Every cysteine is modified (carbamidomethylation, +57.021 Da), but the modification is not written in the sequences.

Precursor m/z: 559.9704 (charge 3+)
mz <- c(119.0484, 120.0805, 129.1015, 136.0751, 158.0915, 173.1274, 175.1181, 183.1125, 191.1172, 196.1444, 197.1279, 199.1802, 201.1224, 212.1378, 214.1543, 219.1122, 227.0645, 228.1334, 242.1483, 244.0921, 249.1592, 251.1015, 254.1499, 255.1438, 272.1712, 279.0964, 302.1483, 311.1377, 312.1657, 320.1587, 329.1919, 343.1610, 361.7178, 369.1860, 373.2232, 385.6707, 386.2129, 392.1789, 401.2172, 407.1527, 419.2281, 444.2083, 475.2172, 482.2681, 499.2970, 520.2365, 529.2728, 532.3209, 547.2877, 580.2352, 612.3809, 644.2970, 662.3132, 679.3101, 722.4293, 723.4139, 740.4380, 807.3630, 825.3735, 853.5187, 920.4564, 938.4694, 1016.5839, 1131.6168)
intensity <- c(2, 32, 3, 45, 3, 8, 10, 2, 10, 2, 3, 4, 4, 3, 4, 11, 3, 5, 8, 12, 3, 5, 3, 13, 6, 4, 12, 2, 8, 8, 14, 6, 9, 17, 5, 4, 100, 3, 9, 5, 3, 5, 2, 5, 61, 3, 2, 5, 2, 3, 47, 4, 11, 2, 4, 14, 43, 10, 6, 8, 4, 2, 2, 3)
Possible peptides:
#1 FATVQDYIQLLGGPR - 99%
Monoisotopic mass: 1676.8886 Da
Precursor error: +0.5 ppm
Share of listed intensity explained: 91%
Cleavages seen: 13 of 14
Taxon: Phaeodactylum tricornutum
Neutral mass: 1676.889 Da
Annotation: {"120.0805": "F immonium", "136.0751": "Y immonium", "158.0915": "y1-17", "173.1274": "internal-TV-28", "175.1181": "y1", "183.1125": "internal-TV-18", "191.1172": "a2", "201.1224": "internal-TV", "214.1543": "internal-IQ-28", "219.1122": "b2", "228.1334": "internal-VQ", "242.1483": "internal-IQ", "244.0921": "internal-QD", "251.1015": "internal-DY-28", "255.1438": "y2-17", "272.1712": "y2", "279.0964": "internal-DY", "302.1483": "b3-18", "312.1657": "y3-17", "320.1587": "b3", "329.1919": "y3", "343.1610": "internal-VQD", "369.1860": "y4-17", "386.2129": "y4", "392.1789": "internal-DYI", "401.2172": "b4-18", "407.1527": "internal-QDY", "419.2281": "b4", "444.2083": "internal-TVQD", "482.2681": "y5-17", "499.2970": "y5", "520.2365": "internal-QDYI", "529.2728": "b5-18", "547.2877": "b5", "612.3809": "y6", "644.2970": "b6-18", "662.3132": "b6", "723.4139": "y7-17", "740.4380": "y7", "807.3630": "b7-18", "825.3735": "b7", "853.5187": "y8", "920.4564": "b8-18", "1016.5839": "y9", "1131.6168": "y10"}

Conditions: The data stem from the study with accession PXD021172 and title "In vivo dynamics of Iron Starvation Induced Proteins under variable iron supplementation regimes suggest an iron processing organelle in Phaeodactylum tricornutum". The sample was obtained from Phaeodactylum tricornutum. Sample conditions: material: cells. Proteolytic enzyme: trypsin. The experiment used Q Exactive Plus as its mass spectrometer.